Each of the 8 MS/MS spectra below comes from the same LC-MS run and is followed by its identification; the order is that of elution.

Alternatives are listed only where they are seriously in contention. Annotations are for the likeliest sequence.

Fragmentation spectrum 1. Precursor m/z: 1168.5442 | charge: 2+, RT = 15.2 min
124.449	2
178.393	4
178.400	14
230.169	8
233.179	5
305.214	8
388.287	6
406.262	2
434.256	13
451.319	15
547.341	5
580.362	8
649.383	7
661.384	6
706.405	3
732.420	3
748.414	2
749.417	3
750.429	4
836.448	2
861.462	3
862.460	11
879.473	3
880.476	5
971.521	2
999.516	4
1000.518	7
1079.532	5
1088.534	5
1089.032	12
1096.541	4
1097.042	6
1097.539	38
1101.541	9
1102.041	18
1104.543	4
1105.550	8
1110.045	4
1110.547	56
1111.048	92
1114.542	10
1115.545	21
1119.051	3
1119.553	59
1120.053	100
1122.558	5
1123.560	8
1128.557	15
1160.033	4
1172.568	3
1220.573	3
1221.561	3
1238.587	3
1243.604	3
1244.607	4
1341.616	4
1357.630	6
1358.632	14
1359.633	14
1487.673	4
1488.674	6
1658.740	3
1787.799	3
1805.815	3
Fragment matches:
m/z 451.319: y1
m/z 580.362: y2
m/z 434.256: b1
m/z 547.341: b2
m/z 661.384: b3
m/z 748.414: b4
m/z 862.460: b5
m/z 999.516: b6
m/z 1114.542: b7
m/z 1357.630: b10
m/z 649.383: y3-H3PO4
m/z 750.429: y4-H3PO4
m/z 879.473: y5-H3PO4
m/z 1122.558: y8-H3PO4
m/z 1488.674: y11-H3PO4
m/z 1096.541: b7-H2O
m/z 406.262: a1
m/z 971.521: a6
m/z 305.214: intact tag
m/z 749.417: b4 isotope
m/z 880.476: y5-H3PO4 isotope
m/z 1000.518: b6 isotope
m/z 1097.539: b7-H2O isotope
m/z 1115.545: b7 isotope
m/z 1123.560: y8-H3PO4 isotope
m/z 1358.632: b10 isotope
m/z 1359.633: b10 2nd isotope
Leading candidate: (+304.21)-ELNSNHDGADETS(+79.97)EK(+304.21) selected as M+2, highly likely, 90% or (+304.21)-ELNSNHDGADET(+79.97)SEK(+304.21) selected as M+2, less likely, 10%
Same sequence; the site is what is uncertain.
Monoisotopic mass: 2333.0670 Da; Neutral mass: 2335.074 Da (M+2 peak)

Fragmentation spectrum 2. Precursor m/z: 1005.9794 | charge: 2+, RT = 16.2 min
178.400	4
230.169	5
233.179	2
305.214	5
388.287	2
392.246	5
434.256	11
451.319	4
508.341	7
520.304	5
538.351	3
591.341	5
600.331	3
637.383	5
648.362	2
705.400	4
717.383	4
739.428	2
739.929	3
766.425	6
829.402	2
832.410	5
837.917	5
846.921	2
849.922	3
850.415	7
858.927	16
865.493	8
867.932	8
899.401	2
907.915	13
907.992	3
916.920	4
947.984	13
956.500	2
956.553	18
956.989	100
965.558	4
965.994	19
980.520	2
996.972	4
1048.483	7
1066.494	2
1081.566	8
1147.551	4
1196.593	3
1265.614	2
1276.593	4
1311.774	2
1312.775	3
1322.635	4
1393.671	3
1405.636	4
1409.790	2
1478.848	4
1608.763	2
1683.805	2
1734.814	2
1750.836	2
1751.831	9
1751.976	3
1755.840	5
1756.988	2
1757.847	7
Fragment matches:
m/z 451.319: y1
m/z 508.341: y2
m/z 637.383: y3
m/z 766.425: y4
m/z 865.493: y5
m/z 980.520: y6
m/z 1081.566: y7
m/z 1196.593: y8
m/z 392.246: b1
m/z 520.304: b2
m/z 591.341: b3
m/z 648.362: b4
m/z 1265.614: y9-H3PO4
m/z 1322.635: y10-H3PO4
m/z 1393.671: y11-H3PO4
m/z 717.383: b5-H3PO4
m/z 832.410: b6-H3PO4
m/z 1048.483: b8-H3PO4
m/z 1147.551: b9-H3PO4
m/z 1276.593: b10-H3PO4
m/z 1405.636: b11-H3PO4
m/z 956.989: precursor-H3PO4++
m/z 996.972: precursor-H2O++
m/z 305.214: intact tag
Leading candidate: (+304.21)-SQAGS(+79.97)DTDVEEGK(+304.21), almost certain, 99%
Monoisotopic mass: 2009.9440 Da; Neutral mass: 2009.944 Da; Cleavage: one end was not made by the enzyme

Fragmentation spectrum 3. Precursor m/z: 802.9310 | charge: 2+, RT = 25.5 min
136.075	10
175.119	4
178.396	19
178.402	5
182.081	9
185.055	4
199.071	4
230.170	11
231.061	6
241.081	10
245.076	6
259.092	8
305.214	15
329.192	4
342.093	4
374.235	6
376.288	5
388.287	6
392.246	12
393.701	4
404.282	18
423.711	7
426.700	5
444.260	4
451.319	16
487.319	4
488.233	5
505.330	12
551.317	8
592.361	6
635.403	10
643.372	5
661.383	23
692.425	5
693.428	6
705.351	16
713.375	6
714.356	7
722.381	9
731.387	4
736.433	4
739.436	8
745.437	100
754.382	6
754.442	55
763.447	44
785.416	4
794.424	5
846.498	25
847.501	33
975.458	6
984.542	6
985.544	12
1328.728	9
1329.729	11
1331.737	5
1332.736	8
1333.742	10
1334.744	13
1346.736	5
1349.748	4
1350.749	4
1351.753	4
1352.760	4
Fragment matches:
m/z 451.319: y1
m/z 635.403: y3
m/z 692.425: y4
m/z 846.498: y6
m/z 392.246: b1
m/z 505.330: b2
m/z 592.361: b3
m/z 487.319: b2-H2O
m/z 661.383: b4-H3PO4
m/z 305.214: intact tag
Leading candidate: (+304.21)-SLSS(+79.97)PGGPSK(+304.21), almost certain, 98%
Monoisotopic mass: 1603.8468 Da; Neutral mass: 1603.847 Da

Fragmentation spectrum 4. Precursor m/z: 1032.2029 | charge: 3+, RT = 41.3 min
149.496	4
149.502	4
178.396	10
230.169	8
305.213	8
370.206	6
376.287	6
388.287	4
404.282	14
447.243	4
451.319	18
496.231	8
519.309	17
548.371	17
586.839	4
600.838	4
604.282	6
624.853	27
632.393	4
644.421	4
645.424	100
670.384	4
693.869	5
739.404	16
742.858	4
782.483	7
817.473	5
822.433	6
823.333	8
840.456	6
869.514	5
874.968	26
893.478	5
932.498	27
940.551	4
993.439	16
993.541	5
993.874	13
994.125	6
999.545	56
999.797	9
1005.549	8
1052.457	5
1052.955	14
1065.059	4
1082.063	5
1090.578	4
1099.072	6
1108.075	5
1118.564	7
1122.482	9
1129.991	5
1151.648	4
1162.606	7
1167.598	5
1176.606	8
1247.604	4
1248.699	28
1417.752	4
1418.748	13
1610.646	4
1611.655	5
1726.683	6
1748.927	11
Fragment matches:
m/z 451.319: y1
m/z 548.371: y2
m/z 645.424: y3
m/z 782.483: y4
m/z 869.514: y5
m/z 940.551: y6
m/z 1151.648: y8
m/z 1248.699: y9
m/z 624.853: y9++
m/z 1082.063: y14++
m/z 404.282: b1
m/z 519.309: b2
m/z 632.393: b3
m/z 817.473: b5
m/z 932.498: b6
m/z 1118.564: b8
m/z 1247.604: b9
m/z 840.456: b10++
m/z 1090.578: y15-H3PO4++
m/z 1748.927: b11-H3PO4
m/z 874.968: b11-H3PO4++
m/z 1108.075: b16-H3PO4++
m/z 1176.606: b17-H3PO4++
m/z 376.287: a1
m/z 999.545: precursor-H3PO4+++
m/z 604.282: PPNASH internal
m/z 305.213: intact tag
Leading candidate: (+304.21)-VDLGQN(+0.98)GEEK(+304.21)S(+79.97)PPNASHPPK(+304.21), highly likely, 90%
Monoisotopic mass: 3093.5954 Da; Neutral mass: 3093.587 Da

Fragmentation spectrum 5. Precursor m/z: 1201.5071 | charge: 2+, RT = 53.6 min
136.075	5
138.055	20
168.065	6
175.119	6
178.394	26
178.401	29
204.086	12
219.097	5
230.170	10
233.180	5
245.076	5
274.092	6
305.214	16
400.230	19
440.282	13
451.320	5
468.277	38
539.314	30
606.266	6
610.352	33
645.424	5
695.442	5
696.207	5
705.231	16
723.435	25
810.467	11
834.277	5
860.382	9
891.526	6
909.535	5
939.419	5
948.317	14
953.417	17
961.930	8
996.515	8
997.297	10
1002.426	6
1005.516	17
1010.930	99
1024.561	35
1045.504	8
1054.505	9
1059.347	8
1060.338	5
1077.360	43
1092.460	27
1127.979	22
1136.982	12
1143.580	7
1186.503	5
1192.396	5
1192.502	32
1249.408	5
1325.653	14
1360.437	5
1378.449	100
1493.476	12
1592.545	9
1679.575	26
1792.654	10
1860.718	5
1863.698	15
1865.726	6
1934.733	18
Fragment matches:
m/z 219.097: y2
m/z 705.231: y6
m/z 834.277: y7
m/z 948.317: y8
m/z 1077.360: y9
m/z 1192.396: y10
m/z 1378.449: y12
m/z 1493.476: y13
m/z 1592.545: y14
m/z 1679.575: y15
m/z 1792.654: y16
m/z 1863.698: y17
m/z 1934.733: y18
m/z 468.277: b1
m/z 539.314: b2
m/z 610.352: b3
m/z 723.435: b4
m/z 810.467: b5
m/z 909.535: b6
m/z 1024.561: b7
m/z 1325.653: b10
m/z 1059.347: y9-H2O
m/z 1060.338: y9-NH3
m/z 1360.437: y12-H2O
m/z 891.526: b6-H2O
m/z 440.282: a1
m/z 695.442: a4
m/z 1192.502: precursor-H2O++
m/z 245.076: ED internal
m/z 136.075: Imm-Y
m/z 305.214: intact tag
Leading candidate: (+304.21)-YAALSVDGEDENEGEDYAE, carrying a sodium ion in place of a proton (+21.982 Da) at an undetermined site, highly likely, 90%
Neutral mass: 2401.000 Da

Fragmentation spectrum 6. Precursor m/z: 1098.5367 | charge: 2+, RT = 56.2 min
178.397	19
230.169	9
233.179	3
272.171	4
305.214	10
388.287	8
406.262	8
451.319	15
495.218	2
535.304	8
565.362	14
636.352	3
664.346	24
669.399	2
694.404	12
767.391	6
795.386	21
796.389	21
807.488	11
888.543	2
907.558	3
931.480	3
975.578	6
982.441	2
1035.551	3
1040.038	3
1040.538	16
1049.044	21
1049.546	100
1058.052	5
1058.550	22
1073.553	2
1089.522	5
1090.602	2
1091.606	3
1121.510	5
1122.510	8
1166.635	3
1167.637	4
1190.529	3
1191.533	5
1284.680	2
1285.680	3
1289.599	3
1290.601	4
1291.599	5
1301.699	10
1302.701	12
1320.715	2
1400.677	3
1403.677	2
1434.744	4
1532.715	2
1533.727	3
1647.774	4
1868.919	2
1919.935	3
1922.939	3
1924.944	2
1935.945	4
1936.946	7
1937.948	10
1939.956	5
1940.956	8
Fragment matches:
m/z 451.319: y1
m/z 565.362: y2
m/z 694.404: y3
m/z 807.488: y4
m/z 1073.553: y6
m/z 406.262: b1
m/z 535.304: b2
m/z 664.346: b3
m/z 795.386: b4
m/z 1121.510: b7
m/z 888.543: y5-H2O
m/z 975.578: y6-H3PO4
m/z 1090.602: y7-H3PO4
m/z 1301.699: y9-H3PO4
m/z 1190.529: b8-H3PO4
m/z 1289.599: b9-H3PO4
m/z 636.352: a3
m/z 767.391: a4
m/z 305.214: intact tag
m/z 796.389: b4 isotope
m/z 1091.606: y7-H3PO4 isotope
m/z 1122.510: b7 isotope
m/z 1191.533: b8-H3PO4 isotope
m/z 1290.601: b9-H3PO4 isotope
m/z 1291.599: b9-H3PO4 2nd isotope
m/z 1302.701: y9-H3PO4 isotope
Leading candidate: (+304.21)-TEEMPNDS(+79.97)VLENK(+304.21) selected as M+2, almost certain, 99%
Monoisotopic mass: 2193.0522 Da; Neutral mass: 2195.059 Da (M+2 peak)

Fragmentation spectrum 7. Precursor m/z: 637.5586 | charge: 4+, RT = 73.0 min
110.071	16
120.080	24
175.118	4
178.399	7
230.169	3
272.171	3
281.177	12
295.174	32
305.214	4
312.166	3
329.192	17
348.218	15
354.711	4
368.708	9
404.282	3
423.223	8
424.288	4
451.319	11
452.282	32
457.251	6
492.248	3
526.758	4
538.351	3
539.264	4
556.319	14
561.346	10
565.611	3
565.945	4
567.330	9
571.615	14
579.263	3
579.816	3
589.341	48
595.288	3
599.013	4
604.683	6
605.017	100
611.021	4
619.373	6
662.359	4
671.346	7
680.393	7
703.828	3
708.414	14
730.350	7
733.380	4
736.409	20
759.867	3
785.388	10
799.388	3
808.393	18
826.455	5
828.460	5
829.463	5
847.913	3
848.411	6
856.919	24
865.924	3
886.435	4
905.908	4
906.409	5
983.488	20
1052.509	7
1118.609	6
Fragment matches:
m/z 175.118: y1
m/z 329.192: y3
m/z 457.251: y4
m/z 556.319: y5
m/z 671.346: y6
m/z 785.388: y7
m/z 886.435: y8
m/z 983.488: y9
m/z 492.248: y9++
m/z 905.908: y16++
m/z 452.282: b1
m/z 589.341: b2
m/z 295.174: b2++
m/z 736.409: b3
m/z 368.708: b3++
m/z 579.816: b7++
m/z 312.166: y3-NH3
m/z 1052.509: y10-H3PO4
m/z 526.758: y10-H3PO4++
m/z 595.288: y11-H3PO4++
m/z 759.867: y14-H3PO4++
m/z 808.393: y15-H3PO4++
m/z 856.919: y16-H3PO4++
m/z 733.380: b10-H3PO4++
m/z 424.288: a1
m/z 561.346: a2
m/z 708.414: a3
m/z 423.223: PPLD internal
m/z 110.071: Imm-H
m/z 120.080: Imm-F
m/z 305.214: intact tag
m/z 906.409: y16++ isotope
Leading candidate: (+304.21)-FHFPPLDTHS(+79.97)PTNDVQPGR selected as M+1, almost certain, 99%
Monoisotopic mass: 2545.2076 Da; Neutral mass: 2546.205 Da (M+1 peak)

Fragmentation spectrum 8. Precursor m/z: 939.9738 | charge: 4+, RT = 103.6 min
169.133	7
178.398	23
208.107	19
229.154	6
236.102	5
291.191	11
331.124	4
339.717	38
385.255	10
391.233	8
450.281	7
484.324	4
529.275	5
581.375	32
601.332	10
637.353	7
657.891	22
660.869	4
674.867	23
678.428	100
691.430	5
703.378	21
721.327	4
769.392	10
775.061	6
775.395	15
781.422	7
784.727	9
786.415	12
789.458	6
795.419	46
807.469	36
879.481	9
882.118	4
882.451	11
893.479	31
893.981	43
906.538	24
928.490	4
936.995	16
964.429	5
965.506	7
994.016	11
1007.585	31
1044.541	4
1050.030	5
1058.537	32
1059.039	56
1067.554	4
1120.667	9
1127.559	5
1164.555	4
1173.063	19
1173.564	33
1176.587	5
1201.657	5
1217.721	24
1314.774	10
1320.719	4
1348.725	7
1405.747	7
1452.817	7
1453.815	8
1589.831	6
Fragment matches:
m/z 229.154: y2
m/z 385.255: y3
m/z 484.324: y4
m/z 581.375: y5
m/z 291.191: y5++
m/z 678.428: y6
m/z 339.717: y6++
m/z 807.469: y7
m/z 906.538: y8
m/z 1007.585: y9
m/z 1120.667: y10
m/z 1217.721: y11
m/z 1314.774: y12
m/z 657.891: y12++
m/z 1201.657: b9
m/z 601.332: b9++
m/z 1348.725: b10
m/z 674.867: b10++
m/z 1405.747: b11
m/z 703.378: b11++
m/z 1589.831: b13
m/z 795.419: b13++
m/z 893.479: b15++
m/z 936.995: b16++
m/z 965.506: b17++
m/z 994.016: b18++
m/z 1058.537: b19++
m/z 789.458: y7-H2O
m/z 786.415: b13-H2O++
m/z 928.490: b16-NH3++
m/z 1050.030: b19-NH3++
m/z 1173.063: b21-H3PO4++
m/z 331.124: SGGE internal
m/z 450.281: PPVR internal
m/z 637.353: PPLTVE internal
m/z 893.981: b15++ isotope
m/z 1059.039: b19++ isotope
m/z 1173.564: b21-H3PO4++ isotope
Leading candidate: (+304.21)-RGPLSQNGSFGPSPVSGGEC(+57.02)S(+79.97)PPLTVEPPVRPL, almost certain, 99%
Monoisotopic mass: 3755.8667 Da; Neutral mass: 3755.866 Da; Cleavage: one end was not made by the enzyme

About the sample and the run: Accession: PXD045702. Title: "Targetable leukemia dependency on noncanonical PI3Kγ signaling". Source organism: Homo sapiens. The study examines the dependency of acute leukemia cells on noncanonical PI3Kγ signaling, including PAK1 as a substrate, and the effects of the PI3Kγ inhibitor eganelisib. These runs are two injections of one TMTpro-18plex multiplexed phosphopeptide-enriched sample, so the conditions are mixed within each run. Experimental condition: extract: phosphopeptide enrichment (Fe-NTA). Peptides were produced with trypsin as the protease. The mass spectrometer used was Orbitrap Fusion Lumos, with HCD as the fragmentation method.